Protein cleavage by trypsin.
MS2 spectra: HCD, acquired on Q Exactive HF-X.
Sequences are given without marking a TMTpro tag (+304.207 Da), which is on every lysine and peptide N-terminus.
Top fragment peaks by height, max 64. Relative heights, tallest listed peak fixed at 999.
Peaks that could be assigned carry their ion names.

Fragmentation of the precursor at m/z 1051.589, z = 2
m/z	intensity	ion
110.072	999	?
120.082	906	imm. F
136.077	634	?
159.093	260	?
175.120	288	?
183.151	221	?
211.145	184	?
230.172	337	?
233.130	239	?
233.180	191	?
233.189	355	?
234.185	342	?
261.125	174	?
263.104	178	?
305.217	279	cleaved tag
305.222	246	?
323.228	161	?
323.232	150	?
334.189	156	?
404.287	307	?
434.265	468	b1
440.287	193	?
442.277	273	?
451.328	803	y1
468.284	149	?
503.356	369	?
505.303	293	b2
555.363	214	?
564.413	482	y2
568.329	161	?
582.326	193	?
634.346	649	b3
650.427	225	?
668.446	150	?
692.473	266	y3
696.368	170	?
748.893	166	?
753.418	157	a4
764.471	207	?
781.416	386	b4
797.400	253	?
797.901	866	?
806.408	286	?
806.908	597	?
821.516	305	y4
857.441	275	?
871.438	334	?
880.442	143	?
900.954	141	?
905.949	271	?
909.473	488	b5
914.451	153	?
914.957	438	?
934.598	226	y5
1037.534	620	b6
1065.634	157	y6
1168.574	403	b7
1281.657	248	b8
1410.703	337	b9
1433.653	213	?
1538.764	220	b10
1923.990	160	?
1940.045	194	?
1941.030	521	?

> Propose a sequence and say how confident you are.
- EAEFQQMLEQLK (confidence 0.99)

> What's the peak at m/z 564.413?
That's y2 at m/z 564.413, in other words the last 2 residues (LK), charge 1+.

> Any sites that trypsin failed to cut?
There are none.

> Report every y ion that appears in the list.
y1, y2, y3, y4, y5 and y6.